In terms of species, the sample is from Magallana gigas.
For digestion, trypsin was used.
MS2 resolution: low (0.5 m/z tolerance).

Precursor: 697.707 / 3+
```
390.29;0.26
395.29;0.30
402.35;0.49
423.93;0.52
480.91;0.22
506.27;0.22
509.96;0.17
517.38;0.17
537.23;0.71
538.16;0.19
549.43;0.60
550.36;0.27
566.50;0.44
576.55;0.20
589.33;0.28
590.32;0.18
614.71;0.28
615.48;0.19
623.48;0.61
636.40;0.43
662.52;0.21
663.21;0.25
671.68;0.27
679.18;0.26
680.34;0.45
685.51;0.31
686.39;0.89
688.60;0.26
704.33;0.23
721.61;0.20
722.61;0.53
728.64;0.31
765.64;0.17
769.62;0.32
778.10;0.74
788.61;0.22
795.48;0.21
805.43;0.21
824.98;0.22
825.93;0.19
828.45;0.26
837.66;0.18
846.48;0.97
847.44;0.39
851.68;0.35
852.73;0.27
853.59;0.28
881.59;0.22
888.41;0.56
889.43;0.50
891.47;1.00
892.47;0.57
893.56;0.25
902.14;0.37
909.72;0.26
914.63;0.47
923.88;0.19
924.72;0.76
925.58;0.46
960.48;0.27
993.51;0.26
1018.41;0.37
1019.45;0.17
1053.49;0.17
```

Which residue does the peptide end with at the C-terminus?
R, that is, arginine.

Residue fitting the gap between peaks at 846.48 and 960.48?
The gap is 114.00, which matches asparagine (N), residue mass 114.04.

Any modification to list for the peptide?
No, none to report.

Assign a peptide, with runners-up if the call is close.
  NLHFTYLEINPLVFTGGR	0.99

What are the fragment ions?
m/z 390.29: y4
m/z 480.91: y9 2+
m/z 509.96: b8 2+
m/z 537.23: y5
m/z 538.16: y5 M+1
m/z 566.50: b9 2+
m/z 623.48: b10 2+
m/z 636.40: y6
m/z 728.64: b12 2+
m/z 778.10: b13 2+
m/z 828.45: y8-H2O
m/z 846.48: y8
m/z 847.44: y8 M+1
m/z 851.68: b14 2+
m/z 902.14: b15 2+
m/z 960.48: y9
m/z 1018.41: b8
m/z 1019.45: b8 M+1

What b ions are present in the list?
b8, b9, b10, b12, b13, b14 and b15.

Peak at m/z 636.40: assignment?
The ion y6 gives the peak at m/z 636.40; it corresponds to the last 6 residues (VFTGGR), charge 1+.